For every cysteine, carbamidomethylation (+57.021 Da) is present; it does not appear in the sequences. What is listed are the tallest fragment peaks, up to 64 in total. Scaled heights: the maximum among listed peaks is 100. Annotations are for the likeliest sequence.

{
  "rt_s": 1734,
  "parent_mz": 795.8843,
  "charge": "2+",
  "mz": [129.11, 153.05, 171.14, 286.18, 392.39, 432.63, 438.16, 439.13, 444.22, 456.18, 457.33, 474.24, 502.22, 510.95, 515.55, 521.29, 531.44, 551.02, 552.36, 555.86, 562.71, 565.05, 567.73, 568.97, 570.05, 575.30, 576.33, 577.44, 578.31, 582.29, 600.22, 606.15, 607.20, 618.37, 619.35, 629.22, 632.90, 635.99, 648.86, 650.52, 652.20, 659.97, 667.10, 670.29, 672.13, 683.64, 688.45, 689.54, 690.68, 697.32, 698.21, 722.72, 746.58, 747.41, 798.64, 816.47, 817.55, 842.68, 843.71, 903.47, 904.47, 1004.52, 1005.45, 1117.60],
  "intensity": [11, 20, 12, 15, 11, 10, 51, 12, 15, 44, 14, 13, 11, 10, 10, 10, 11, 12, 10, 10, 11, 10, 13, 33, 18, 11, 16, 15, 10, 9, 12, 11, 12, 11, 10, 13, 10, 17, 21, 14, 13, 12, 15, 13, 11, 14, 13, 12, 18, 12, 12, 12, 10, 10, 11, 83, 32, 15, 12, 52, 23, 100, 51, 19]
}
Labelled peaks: 444.22 is y4, 531.44 is y5, 618.37 is y6, 816.47 is y8, 903.47 is y9, 1004.52 is y10, 1117.60 is y11, 286.18 is b3, 474.24 is b5, 456.18 is b5-H2O, 670.29 is b7-H2O, 171.14 is a2, 747.41 is a8, 457.33 is b5-H2O M+1, 817.55 is y8 M+1, 904.47 is y9 M+1, 1005.45 is y10 M+1
Proposed peptide: [-17.0265]-QSSSTITSPTSSPATR
Match probability: 99%
Could also be: none found
Formula: C64H107N19O28 | Bond coverage: 8 of 15 | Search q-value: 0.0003 | From protein: Membrane-associated kinase regulator 5 (MAKR5, Q9FLX4) | Organism: Arabidopsis thaliana | Measured neutral mass: 1589.754 Da | Order taken from the database: Q1-S3, S4-T5, P9-T10, P13-R16

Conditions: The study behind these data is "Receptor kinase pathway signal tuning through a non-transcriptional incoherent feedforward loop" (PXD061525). The origin of the sample is Arabidopsis thaliana. Sample details: treatment: CLE45 peptide; material: seedlings; dose: 20 nM; time: 2 h treatment; extract: anti-GFP immunoprecipitate, MAKR5 gel band 60-100 kDa. Cleaved with trypsin. MS used: Orbitrap Fusion. Fragment masses are of low resolution, good to about 0.5 m/z.